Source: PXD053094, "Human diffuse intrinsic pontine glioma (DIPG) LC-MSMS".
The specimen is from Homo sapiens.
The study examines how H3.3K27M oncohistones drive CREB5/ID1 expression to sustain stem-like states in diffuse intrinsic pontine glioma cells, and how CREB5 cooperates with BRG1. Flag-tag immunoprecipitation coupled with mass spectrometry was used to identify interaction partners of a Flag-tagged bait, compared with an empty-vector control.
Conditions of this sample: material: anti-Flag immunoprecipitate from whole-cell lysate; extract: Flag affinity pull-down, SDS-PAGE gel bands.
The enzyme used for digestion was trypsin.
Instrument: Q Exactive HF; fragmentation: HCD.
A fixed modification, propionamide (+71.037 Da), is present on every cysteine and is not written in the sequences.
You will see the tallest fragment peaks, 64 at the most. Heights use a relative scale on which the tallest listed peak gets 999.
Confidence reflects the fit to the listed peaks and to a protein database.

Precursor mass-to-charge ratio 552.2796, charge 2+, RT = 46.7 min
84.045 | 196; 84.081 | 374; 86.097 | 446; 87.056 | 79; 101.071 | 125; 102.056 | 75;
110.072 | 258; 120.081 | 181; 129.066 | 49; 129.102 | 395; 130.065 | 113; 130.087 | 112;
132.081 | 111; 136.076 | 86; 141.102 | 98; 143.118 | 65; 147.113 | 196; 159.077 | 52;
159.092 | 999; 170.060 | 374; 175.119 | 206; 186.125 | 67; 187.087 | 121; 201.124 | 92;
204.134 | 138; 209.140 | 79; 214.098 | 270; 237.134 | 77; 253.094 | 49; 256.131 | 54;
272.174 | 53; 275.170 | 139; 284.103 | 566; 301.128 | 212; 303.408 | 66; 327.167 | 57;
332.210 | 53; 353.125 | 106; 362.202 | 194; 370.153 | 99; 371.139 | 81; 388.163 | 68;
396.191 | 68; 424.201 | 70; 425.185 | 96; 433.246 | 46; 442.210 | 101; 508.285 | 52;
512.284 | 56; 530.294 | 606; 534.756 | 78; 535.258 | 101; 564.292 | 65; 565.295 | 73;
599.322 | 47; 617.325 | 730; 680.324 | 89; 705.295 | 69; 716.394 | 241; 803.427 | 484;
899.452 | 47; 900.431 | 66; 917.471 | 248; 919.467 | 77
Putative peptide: WNSVSPASAGK (99%)
Chemical formula: C48H74N14O16 | Mass error: +3.6 ppm | Explained intensity: 62% | Taxon: Homo sapiens | Stretches of unproven order: none
Interpreted peaks:
84.081	imm K-NH3
87.056	imm N
101.071	internal-AG-CO
129.066	internal-AG
129.102	y1-H2O
130.087	y1-NH3
147.113	y1
159.077	internal-AS
159.092	imm W
186.125	y2-H2O
204.134	y2
256.131	internal-SPA
275.170	y3
284.103	b2-NH3
301.128	b2
327.167	internal-PASA
362.202	y4
370.153	b3-H2O
371.139	b3-NH3
388.163	b3
433.246	y5
512.284	y6-H2O
530.294	y6
599.322	y7-H2O
617.325	y7
716.394	y8
803.427	y9
899.452	y10-H2O
900.431	b9
917.471	y10